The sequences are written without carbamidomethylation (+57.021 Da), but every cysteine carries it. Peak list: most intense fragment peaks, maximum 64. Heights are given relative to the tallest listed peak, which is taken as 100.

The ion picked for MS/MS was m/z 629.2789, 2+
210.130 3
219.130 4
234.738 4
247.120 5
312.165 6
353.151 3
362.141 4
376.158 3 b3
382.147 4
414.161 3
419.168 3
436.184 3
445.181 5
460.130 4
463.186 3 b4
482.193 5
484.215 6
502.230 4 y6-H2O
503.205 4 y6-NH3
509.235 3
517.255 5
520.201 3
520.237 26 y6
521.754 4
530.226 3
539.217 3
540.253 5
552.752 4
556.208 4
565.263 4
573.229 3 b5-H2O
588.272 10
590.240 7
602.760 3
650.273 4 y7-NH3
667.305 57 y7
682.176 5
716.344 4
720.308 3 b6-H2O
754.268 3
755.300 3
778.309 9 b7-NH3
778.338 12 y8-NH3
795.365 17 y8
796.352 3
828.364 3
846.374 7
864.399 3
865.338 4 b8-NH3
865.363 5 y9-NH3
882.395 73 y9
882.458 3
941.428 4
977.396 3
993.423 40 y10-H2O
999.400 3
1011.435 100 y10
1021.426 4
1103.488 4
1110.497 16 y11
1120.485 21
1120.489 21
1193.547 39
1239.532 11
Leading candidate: M(+15.99)VESQFGSGGDK
Conf.: 0.99
PTMs: oxidation on M1
Monoisotopic mass: 1256.5343 Da
Mass error: +7.1 ppm
Intensity explained: 59%
Cleavages seen: 6 of 11
Order not shown by the fragments: G7-K12

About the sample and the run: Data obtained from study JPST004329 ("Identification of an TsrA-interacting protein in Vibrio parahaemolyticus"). TsrA-His6 immobilised on Ni-NTA beads and incubated with V. parahaemolyticus lysate; bound proteins separated by SDS-PAGE, Coomassie stained, ~17 kDa band excised for LC-MS/MS protein identification. The sample: organism: Vibrio parahaemolyticus; strain: RIMD2210633. Proteins were cut into peptides with trypsin.